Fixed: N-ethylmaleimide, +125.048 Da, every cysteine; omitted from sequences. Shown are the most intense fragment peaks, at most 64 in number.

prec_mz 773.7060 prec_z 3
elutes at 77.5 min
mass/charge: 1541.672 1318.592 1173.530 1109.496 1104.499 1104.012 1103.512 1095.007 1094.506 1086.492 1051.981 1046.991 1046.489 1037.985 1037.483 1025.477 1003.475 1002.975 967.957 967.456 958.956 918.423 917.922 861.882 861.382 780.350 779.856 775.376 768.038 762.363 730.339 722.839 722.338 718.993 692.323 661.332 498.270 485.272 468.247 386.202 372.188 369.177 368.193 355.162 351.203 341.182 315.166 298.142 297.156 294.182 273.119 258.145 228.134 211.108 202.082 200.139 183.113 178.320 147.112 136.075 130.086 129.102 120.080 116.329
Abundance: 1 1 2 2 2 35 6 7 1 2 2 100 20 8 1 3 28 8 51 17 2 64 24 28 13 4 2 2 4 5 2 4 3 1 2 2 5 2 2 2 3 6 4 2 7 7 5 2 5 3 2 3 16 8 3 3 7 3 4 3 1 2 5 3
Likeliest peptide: LNSAVIYDRDFSYNYFGFK
Certainty: 0.99
Alternatives: none in contention
PTMs: none
Chemical formula: C110H151N25O31
Precursor error: -2.0 ppm
Intensity explained: 38%
Bond coverage: 15 of 18
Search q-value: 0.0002
Order taken from the database: R9-F11, S12-Y13
Labelled peaks: 120.08 (immonium F), 129.10 (y1-18), 130.09 (y1-17), 136.08 (immonium Y), 147.11 (y1), 200.14 (a2), 211.11 (b2-17), 228.13 (b2), 258.15 (internal SAV), 273.12 (internal NSA), 294.18 (y2), 297.16 (b3-18), 298.14 (b3-17), 315.17 (b3), 351.20 (y3), 368.19 (b4-18), 369.18 (b4-17), 372.19 (internal NSAV), 386.20 (b4), 468.25 (b5-17), 485.27 (b5), 498.27 (y4), 661.33 (y5), 722.34 (y11(2+)), 722.84 (y11(2+) M+1), 768.04 (precursor-17(3+)), 775.38 (y6), 779.86 (y12(2+)), 861.38 (y13(2+)), 917.92 (y14(2+)), 967.46 (y15(2+)), 1002.98 (y16(2+)), 1025.48 (y8), 1037.48 (y17-18(2+)), 1037.99 (y17-17(2+)), 1046.49 (y17(2+)), 1094.51 (y18-18(2+)), 1095.01 (y18-17(2+)), 1103.51 (y18(2+)), 1541.67 (y12-17)

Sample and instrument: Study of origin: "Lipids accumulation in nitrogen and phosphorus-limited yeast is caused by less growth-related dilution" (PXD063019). Organisms in this study: Yarrowia lipolytica and Rhodotorula toruloides. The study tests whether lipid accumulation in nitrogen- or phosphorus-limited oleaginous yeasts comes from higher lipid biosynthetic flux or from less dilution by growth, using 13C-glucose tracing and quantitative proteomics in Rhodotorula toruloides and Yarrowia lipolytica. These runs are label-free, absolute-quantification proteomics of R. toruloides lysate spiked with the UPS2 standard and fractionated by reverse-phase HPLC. Experimental condition: strain: IFO0880; material: cells; method: label-free data-dependent acquisition, Orbitrap Fusion Lumos. For digestion, trypsin was used. The fragments were produced by HCD.